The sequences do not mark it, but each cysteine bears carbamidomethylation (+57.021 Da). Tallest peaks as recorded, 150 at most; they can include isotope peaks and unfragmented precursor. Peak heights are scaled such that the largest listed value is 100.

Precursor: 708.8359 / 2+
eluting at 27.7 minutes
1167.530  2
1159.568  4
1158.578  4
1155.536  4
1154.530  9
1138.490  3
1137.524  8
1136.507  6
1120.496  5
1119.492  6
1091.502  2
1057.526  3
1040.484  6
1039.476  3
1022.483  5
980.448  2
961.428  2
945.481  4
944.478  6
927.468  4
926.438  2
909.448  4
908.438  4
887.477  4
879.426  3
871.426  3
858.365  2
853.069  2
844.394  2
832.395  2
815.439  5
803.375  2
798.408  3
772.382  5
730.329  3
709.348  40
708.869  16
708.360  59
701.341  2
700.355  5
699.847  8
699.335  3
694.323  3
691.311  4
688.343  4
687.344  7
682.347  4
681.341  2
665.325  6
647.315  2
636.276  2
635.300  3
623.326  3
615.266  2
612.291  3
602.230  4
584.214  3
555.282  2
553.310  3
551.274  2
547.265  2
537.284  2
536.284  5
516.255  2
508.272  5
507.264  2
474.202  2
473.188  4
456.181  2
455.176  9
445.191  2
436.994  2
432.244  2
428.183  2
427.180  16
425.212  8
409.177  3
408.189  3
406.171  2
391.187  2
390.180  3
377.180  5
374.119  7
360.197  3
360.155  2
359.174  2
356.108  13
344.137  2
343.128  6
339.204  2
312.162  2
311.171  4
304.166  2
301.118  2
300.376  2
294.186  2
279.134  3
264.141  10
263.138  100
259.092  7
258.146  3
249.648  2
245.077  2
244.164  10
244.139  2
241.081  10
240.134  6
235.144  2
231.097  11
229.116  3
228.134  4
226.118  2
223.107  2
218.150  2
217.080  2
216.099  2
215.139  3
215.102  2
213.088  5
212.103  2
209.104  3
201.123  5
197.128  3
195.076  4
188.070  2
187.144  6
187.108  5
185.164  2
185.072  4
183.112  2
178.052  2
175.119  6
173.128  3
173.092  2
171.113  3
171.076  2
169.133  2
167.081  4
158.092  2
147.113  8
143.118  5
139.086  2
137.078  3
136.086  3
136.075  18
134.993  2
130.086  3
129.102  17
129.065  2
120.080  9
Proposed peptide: EEDVEKPVNNPF
ID confidence: confident, 99%
Other contenders: none close
PTMs: none; Theoretical neutral mass: 1415.6569 Da; Precursor mass error: +0.3 ppm; Cleavages seen: 8 of 11; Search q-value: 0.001; Species: Arabidopsis thaliana; Termini: one end was not made by the enzyme; Residues whose order the peaks leave open: P7-V8, P11-F12
Annotated peaks: 263.138 y2 +PF; 377.180 y3 +N; 687.344 y6 +PVN; 815.439 y7 +K; 944.478 y8 +E; 1158.578 y10 +DV; 259.092 b2 +EE; 374.119 b3 +D; 473.188 b4 +V; 602.230 b5 +E; 730.329 b6 +K; 926.438 b8 +PV; 1040.484 b9 +N; 1154.530 b10 +N; 360.155 y3-NH3; 474.202 y4-NH3; 798.408 y7-NH3; 241.081 b2-H2O; 356.108 b3-H2O; 455.176 b4-H2O; 584.214 b5-H2O; 908.438 b8-H2O; 1022.483 b9-H2O; 1136.507 b10-H2O; 231.097 a2; 445.191 a4; 169.133 int(PV-CO); 187.108 int(DV-CO); 197.128 int(PV); 201.123 int(VE-CO); 212.103 int(NP); 215.102 int(DV); 217.080 int(ED-CO); 229.116 int(VE); 240.134 int(EK-H2O); 245.077 int(ED); 258.146 int(EK); 311.171 int(PVN); 425.212 int(PVNN); 120.080 F immonium; 264.141 y2 isotope; 456.181 b4-H2O isotope; 688.343 y6 isotope; 909.448 b8-H2O isotope; 945.481 y8 isotope; 1155.536 b10 isotope

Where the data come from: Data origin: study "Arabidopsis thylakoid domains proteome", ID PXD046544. Organism: Arabidopsis thaliana. Conditions of this sample: strain: Col-0; genotype: wild type; material: thylakoid stroma lamellae fraction. Peptides were produced with trypsin as the protease. Run on Q Exactive, fragmented with HCD.